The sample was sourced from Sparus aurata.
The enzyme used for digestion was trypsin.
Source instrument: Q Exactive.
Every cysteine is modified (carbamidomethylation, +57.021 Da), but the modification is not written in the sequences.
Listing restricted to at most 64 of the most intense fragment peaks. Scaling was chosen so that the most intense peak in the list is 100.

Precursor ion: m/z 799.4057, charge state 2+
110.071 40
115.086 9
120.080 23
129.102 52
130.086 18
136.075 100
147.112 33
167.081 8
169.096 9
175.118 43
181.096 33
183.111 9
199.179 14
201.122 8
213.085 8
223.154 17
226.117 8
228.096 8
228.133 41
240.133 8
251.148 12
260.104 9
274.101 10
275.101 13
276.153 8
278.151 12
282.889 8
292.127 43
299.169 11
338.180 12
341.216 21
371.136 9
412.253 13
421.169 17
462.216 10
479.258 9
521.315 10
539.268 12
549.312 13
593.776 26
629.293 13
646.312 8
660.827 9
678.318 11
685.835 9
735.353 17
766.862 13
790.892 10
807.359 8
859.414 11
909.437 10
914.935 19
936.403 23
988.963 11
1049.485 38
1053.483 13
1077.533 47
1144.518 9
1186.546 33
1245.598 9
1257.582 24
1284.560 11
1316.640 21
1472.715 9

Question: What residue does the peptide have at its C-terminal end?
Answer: Lysine, written K.

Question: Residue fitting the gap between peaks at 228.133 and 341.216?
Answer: Delta = 113.083; match: leucine or isoleucine (L/I) (residue mass 113.084).

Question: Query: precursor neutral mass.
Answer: First m/z − 1.00728, then × 2: 1596.797 Da.

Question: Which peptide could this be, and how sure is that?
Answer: AGVLAHLEEERDMK
Certainty: near certain
Alternative assignments: none close

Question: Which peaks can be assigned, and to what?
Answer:
110.071,H immonium
129.102,y1-H2O
130.086,y1-NH3
147.112,y1
228.133,b3
278.151,y2
341.216,b4
412.253,b5
521.315,a6
549.312,b6
593.776,y9++
629.293,y10++
660.827,b12++
678.318,y5
685.835,y11++
790.892,p-NH3++
807.359,y6
936.403,y7
1049.485,y8
1186.546,y9
1257.582,y10

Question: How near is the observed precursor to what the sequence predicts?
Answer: Error in ppm: +2.4 (calculated m/z 799.4038).

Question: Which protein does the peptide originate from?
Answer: Myosin-9 (MYH9, A0A671YDP7), residues 791 to 804.

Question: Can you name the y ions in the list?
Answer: y1, y2, y5, y6, y7, y8, y9, y10 and y11.

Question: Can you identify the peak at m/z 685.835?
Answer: The ion at m/z 685.835 is y11++, corresponding to the last 11 residues (LAHLEEERDMK), charge 2+.